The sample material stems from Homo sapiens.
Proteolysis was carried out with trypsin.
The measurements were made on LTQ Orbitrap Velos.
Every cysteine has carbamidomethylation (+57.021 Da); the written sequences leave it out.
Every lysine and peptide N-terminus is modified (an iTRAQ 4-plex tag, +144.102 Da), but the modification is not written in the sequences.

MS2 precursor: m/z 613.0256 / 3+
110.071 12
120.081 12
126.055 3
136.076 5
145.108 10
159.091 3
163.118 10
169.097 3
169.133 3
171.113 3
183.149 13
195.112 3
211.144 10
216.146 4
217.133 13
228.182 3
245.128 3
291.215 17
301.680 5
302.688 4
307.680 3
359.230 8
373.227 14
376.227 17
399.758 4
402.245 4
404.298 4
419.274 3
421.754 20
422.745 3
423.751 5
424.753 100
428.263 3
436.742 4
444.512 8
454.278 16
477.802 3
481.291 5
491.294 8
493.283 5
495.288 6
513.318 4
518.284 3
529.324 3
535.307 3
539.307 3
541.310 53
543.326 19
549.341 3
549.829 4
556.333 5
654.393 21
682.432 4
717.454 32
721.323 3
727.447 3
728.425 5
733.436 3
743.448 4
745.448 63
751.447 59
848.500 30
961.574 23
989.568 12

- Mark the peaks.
    120.081 imm F
  136.076 imm Y
  145.108 cleaved tag
  183.149 int PI-CO
  195.112 int PP
  211.144 int PI
  217.133 int PF-CO
  245.128 int PF
  291.215 y1
  307.680 b4-H2O^2+
  373.227 b5^2+
  376.227 y5^2+
  421.754 b6^2+
  424.753 y6^2+
  454.278 y2
  495.288 b7^2+
  518.284 b3-NH3
  535.307 b3
  541.310 y3
  654.393 y4
  717.454 a5
  728.425 b5-NH3
  733.436 y5-H2O
  745.448 b5
  751.447 y5
  848.500 y6
  961.574 a7
  989.568 b7

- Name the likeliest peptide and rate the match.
  RFSPIPFPPLSYK [firm]